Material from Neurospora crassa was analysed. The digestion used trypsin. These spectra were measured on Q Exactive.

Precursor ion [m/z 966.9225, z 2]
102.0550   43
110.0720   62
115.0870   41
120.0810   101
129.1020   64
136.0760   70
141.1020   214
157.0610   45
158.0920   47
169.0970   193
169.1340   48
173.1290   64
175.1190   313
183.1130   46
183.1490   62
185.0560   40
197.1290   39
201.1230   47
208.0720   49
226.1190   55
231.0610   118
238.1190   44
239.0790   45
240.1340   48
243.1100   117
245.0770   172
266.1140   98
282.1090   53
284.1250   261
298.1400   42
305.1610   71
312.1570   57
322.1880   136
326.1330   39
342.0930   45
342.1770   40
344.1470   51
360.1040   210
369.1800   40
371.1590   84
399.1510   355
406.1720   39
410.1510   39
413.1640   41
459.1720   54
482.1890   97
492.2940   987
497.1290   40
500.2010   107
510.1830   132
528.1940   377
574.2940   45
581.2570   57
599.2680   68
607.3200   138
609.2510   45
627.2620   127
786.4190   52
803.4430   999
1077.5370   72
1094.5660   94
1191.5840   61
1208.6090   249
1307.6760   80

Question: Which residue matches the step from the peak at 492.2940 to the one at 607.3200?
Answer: They sit 115.0260 apart, and that matches aspartate (D) (residue mass 115.0269).

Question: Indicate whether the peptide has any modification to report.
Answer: Reportable modification: yes; phosphorylation on S1.

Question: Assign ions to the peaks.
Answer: 102.0550 is Imm-E | 120.0810 is Imm-F | 136.0760 is Imm-Y | 158.0920 is y1-NH3 | 169.0970 is b2-H3PO4 | 169.1340 is int PV-CO | 175.1190 is y1 | 197.1290 is int PV | 231.0610 is int DD | 239.0790 is a2 | 243.1100 is int NQ | 245.0770 is int DE | 284.1250 is b3-H3PO4 | 305.1610 is y2-NH3 | 312.1570 is int PVD | 322.1880 is y2 | 326.1330 is int DEV-H2O | 342.0930 is int DDE-H2O | 342.1770 is int VNQ | 344.1470 is int DEV | 360.1040 is int DDE | 369.1800 is int PVDG | 399.1510 is b4-H3PO4 | 406.1720 is int NQY | 459.1720 is int VDDE | 492.2940 is y4 | 497.1290 is b4 | 528.1940 is b5-H3PO4 | 607.3200 is y5 | 627.2620 is b6-H3PO4 | 786.4190 is y7-NH3 | 803.4430 is y7 | 1077.5370 is y9-NH3 | 1094.5660 is y9 | 1191.5840 is y10-NH3 | 1208.6090 is y10 | 1307.6760 is y11

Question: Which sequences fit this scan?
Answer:
1) S(+79.97)VDDEVNQYPVDGLFR: 0.99

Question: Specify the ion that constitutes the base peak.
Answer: Peak m/z 803.4430 -> y7: the last 7 residues (PVDGLFR), charge 1+.

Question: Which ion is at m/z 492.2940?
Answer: The peak at m/z 492.2940 is y4: the last 4 residues (GLFR), charge 1+.

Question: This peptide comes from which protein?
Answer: Plus3 domain-containing protein (NCU03956, Q7RZB2), residues 100 to 115.